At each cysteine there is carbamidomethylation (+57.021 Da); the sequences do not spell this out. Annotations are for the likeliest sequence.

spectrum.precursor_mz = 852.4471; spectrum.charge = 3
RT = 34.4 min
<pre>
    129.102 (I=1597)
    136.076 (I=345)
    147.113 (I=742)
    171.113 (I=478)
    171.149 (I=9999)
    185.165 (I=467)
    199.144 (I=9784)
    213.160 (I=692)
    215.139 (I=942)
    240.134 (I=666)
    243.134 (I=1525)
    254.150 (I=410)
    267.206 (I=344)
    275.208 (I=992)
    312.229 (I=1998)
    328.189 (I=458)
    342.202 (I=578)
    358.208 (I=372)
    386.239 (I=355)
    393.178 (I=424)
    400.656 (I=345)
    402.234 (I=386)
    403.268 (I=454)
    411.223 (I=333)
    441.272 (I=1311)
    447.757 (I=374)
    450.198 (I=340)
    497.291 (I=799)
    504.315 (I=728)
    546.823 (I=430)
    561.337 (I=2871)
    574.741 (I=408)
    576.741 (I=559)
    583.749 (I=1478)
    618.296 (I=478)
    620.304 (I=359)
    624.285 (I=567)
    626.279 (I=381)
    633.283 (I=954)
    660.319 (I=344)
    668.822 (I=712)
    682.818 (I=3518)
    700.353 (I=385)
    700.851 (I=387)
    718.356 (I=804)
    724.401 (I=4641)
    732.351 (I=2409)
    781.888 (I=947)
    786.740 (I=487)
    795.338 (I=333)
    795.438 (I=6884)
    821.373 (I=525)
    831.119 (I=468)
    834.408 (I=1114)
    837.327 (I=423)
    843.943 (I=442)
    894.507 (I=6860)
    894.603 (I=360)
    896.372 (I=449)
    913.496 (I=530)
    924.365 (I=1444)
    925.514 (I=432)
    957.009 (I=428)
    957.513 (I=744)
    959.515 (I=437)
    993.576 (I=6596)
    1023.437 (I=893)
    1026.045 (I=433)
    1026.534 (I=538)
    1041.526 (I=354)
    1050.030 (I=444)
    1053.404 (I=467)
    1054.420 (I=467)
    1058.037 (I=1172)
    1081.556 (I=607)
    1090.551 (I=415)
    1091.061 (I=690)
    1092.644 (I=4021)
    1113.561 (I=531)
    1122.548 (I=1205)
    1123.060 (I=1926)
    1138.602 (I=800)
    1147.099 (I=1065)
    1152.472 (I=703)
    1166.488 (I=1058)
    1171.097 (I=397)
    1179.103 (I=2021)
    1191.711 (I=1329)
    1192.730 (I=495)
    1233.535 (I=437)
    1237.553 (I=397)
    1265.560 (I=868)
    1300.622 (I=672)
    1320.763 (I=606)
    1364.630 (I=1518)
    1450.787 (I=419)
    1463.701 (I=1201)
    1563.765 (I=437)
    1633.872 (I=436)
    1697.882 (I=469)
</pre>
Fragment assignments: [(147.113, "y1"), (275.208, "y2"), (403.268, "y3"), (504.315, "y4"), (561.337, "y5"), (724.401, "y6"), (795.438, "y7"), (894.507, "y8"), (447.757, "y8²⁺"), (993.576, "y9"), (497.291, "y9²⁺"), (1092.644, "y10"), (546.823, "y10²⁺"), (1191.711, "y11"), (1320.763, "y12"), (1697.882, "y15"), (913.496, "y16²⁺"), (957.009, "y17²⁺"), (1058.037, "y19²⁺"), (1179.103, "y21²⁺"), (199.144, "b2"), (312.229, "b3"), (441.272, "b4"), (959.515, "b9"), (618.296, "b11²⁺"), (1364.630, "b12"), (682.818, "b12²⁺"), (1463.701, "b13"), (732.351, "b13²⁺"), (781.888, "b14²⁺"), (129.102, "y1-H2O"), (386.239, "y3-NH3"), (1026.045, "y19-CH4SO²⁺"), (1113.561, "y20-H2O²⁺"), (1147.099, "y21-CH4SO²⁺"), (1300.622, "b12-CH4SO"), (171.149, "a2"), (831.119, "precursor-CH4SO³⁺"), (171.113, "int(VA)"), (185.165, "int(VL-CO)"), (213.160, "int(VL)"), (215.139, "int(LE-CO)"), (243.134, "int(LE)"), (328.189, "int(EVV)"), (342.202, "int(VLE)"), (358.208, "int(TQK)"), (393.178, "int(AYGT)"), (450.198, "int(YGTQ)"), (136.076, "Imm-Y"), (957.513, "y17²⁺ isotope")]
Top hit: VVLESDSKTM[Oxidation]EEVVVVAYGTQKK
Certainty: very high, 99%
Modified residues: oxidation on M10 | Precursor mass error: -0.2 ppm | Share of listed intensity explained: 75% | Bond coverage: 19 of 22 | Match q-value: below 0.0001 | Residues the ladder does not order: S5-D6, M10-E11

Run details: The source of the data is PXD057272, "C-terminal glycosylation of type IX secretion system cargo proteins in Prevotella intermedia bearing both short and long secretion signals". Sample: Prevotella intermedia ATCC 25611 = DSM 20706. The sample: strain: ATCC 25611; medium: brain-heart infusion and tryptic soy broth with hemin, vitamin K and cysteine; time: 24 h growth. Proteolytic enzyme: trypsin. The spectra were recorded on Orbitrap Fusion Lumos.